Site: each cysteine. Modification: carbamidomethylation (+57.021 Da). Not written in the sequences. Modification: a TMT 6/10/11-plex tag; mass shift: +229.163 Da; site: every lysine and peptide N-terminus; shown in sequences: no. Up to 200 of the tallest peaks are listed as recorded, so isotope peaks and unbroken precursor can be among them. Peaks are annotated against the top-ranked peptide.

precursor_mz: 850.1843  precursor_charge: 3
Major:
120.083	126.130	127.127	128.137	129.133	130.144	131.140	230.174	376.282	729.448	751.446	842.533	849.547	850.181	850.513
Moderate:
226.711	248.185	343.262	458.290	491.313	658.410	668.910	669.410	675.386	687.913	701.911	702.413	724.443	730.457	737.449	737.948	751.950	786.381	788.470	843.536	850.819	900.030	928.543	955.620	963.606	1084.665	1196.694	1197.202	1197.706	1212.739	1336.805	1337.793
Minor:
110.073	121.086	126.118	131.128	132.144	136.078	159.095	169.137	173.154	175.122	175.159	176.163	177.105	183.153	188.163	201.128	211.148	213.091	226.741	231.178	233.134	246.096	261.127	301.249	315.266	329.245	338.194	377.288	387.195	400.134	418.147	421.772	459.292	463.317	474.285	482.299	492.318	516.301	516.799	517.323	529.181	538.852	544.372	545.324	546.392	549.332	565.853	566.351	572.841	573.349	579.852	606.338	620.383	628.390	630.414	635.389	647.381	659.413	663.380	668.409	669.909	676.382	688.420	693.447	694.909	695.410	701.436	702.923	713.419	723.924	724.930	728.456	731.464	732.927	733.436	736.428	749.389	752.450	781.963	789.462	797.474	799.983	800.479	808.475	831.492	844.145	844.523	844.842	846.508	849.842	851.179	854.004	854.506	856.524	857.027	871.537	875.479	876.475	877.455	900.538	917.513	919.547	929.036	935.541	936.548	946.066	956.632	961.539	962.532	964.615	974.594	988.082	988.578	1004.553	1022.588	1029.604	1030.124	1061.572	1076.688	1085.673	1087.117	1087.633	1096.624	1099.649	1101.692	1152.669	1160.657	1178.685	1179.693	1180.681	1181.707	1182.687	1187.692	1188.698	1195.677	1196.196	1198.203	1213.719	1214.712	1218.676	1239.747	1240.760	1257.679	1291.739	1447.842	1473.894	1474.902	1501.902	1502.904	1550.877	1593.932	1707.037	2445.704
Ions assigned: 376.282 [y1] | 491.313 [y2] | 606.338 [y3] | 963.606 [y4] | 482.299 [y4++] | 1076.688 [y5] | 538.852 [y5++] | 1239.747 [y6] | 620.383 [y6++] | 1336.805 [y7] | 668.910 [y7++] | 732.927 [y8++] | 1593.932 [y9] | 797.474 [y9++] | 854.004 [y10++] | 946.066 [y12++] | 343.262 [b1] | 458.290 [b2] | 545.324 [b3] | 658.410 [b4] | 729.448 [b5] | 842.533 [b6] | 955.620 [b7] | 1084.665 [b8] | 1212.739 [b9] | 1029.604 [b14++] | 1087.117 [b15++] | 474.285 [y2-NH3] | 1447.842 [y8-NH3] | 723.924 [y8-H2O++] | 788.470 [y9-H2O++] | 1195.677 [b9-NH3] | 315.266 [a1] | 517.323 [a3] | 630.414 [a4] | 850.181 [parent+++] | 387.195 [internal DSLA] | 846.508 [internal PYIKD] | 961.539 [internal PYIKDD] | 136.078 [Imm-Y] | 230.174 [whole tag] | 126.118 [reporter] | 126.130 [reporter] | 127.127 [reporter] | 128.137 [reporter] | 129.133 [reporter] | 130.144 [reporter] | 131.140 [reporter] | 132.144 [reporter isotope] | 231.178 [whole tag isotope] | 377.288 [y1 isotope] | 459.292 [b2 isotope] | 492.318 [y2 isotope] | 659.413 [b4 isotope] | 669.410 [y7++ isotope] | 669.909 [y7++ 2nd isotope] | 730.457 [b5 isotope] | 731.464 [b5 2nd isotope] | 733.436 [y8++ isotope] | 843.536 [b6 isotope] | 850.513 [parent+++ isotope] | 854.506 [y10++ isotope] | 956.632 [b7 isotope] | 962.532 [internal PYIKDD isotope] | 964.615 [y4 isotope] | 1085.673 [b8 isotope] | 1087.633 [b15++ isotope] | 1240.760 [y6 isotope] | 1337.793 [y7 isotope]
Sequences that fit:
1. LDSLALLEQPYIKDDK | confident
Mods: only the fixed ones | Molecular formula: C108[13C]12H197N22[15N]3O34 | Theoretical neutral mass: 2547.4768 Da | Error: +21.3 ppm | Explained intensity: 59% | Bond coverage: 15 of 15 | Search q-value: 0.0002 | Neutral mass: 2547.531 Da | Stretches of unproven order: none

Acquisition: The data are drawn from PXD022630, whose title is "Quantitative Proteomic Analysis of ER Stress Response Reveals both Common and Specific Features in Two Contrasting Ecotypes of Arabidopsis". The sample comes from Arabidopsis thaliana. Recorded for this sample: material: whole seedlings. Cleavage enzyme: trypsin. Note that the data were acquired on Q Exactive with HCD fragmentation.